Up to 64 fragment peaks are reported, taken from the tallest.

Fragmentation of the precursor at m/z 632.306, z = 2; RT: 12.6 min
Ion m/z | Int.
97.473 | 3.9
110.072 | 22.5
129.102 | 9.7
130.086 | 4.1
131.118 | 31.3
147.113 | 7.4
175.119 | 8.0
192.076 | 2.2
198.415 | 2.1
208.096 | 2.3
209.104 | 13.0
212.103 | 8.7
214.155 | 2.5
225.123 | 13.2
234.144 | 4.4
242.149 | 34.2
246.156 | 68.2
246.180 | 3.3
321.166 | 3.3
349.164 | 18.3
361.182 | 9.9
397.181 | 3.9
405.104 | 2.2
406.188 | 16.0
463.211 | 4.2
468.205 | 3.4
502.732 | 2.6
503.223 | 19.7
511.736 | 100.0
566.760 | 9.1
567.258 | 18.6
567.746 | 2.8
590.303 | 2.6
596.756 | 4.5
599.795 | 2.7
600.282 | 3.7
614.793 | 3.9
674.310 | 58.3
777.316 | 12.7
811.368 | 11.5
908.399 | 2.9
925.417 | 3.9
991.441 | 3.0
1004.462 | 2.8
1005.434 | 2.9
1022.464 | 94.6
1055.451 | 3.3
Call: IQPNHPTDDAR
ID confidence: 0.99
PTMs: none | Explained intensity: 80% | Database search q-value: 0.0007 | Neutral mass: 1262.597 Da | Residues whose order the peaks leave open: I1-Q2, P6-D8
Explained peaks:
110.072: immonium H
175.119: y1
212.103: int PN
214.155: a2
225.123: b2-NH3
242.149: b2
246.156: y2
349.164: int PNH
361.182: y3
397.181: y7-H2O²⁺
406.188: y7²⁺
463.211: y8²⁺
502.732: y9-H2O²⁺
503.223: y9-NH3²⁺
511.736: y9²⁺
566.760: y10-H2O²⁺
567.258: y10-NH3²⁺
590.303: b5
674.310: y6
811.368: y7
925.417: y8
1004.462: y9-H2O
1005.434: y9-NH3
1022.464: y9

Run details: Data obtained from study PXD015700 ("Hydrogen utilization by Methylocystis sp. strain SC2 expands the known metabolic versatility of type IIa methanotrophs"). Sample: Methylocystis hydrogenophila. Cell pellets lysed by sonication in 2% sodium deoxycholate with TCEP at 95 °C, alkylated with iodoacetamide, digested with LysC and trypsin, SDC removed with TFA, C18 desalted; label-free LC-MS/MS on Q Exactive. Conditions of this sample: strain: SC2; material: cells. Digestion of the proteins employed trypsin. Spectra from Q Exactive.